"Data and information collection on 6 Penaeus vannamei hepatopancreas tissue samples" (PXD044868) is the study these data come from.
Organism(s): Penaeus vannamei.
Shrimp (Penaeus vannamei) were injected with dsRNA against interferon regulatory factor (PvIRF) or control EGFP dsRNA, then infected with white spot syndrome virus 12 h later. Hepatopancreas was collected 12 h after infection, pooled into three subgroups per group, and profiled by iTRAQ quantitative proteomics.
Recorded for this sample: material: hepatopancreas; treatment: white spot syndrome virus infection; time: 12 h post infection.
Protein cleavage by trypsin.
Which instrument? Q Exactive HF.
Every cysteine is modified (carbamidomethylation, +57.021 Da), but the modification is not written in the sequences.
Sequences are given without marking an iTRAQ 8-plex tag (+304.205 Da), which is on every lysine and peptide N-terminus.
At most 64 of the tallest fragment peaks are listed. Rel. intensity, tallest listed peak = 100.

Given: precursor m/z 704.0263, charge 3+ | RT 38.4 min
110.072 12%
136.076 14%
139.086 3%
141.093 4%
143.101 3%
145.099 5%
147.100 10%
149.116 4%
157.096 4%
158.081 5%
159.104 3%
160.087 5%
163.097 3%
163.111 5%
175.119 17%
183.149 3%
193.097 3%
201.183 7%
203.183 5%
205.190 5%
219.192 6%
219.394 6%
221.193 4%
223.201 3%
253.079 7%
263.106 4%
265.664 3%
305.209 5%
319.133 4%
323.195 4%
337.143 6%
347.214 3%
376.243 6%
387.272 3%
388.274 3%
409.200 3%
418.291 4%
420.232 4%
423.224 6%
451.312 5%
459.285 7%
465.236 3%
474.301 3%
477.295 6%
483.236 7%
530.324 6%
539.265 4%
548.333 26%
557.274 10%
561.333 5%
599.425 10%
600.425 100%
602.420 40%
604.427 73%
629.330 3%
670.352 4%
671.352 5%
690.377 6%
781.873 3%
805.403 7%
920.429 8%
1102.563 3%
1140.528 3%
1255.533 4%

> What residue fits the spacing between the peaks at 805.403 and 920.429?
The gap is 115.026, which matches aspartate (D), residue mass 115.027.

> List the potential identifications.
ATAPPLDGYDDESSIVR
Posterior probability: 0.99

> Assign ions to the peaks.
136.076	imm Y
175.119	y1
305.209	tag ion
376.243	b1
387.272	y3
423.224	int PPLD
459.285	b2-H2O
474.301	y4
477.295	b2
530.324	b3-H2O
548.333	b3
561.333	y5
690.377	y6
781.873	y14++
805.403	y7
920.429	y8
1140.528	y10
1255.533	y11

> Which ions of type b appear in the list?
b1, b2 and b3.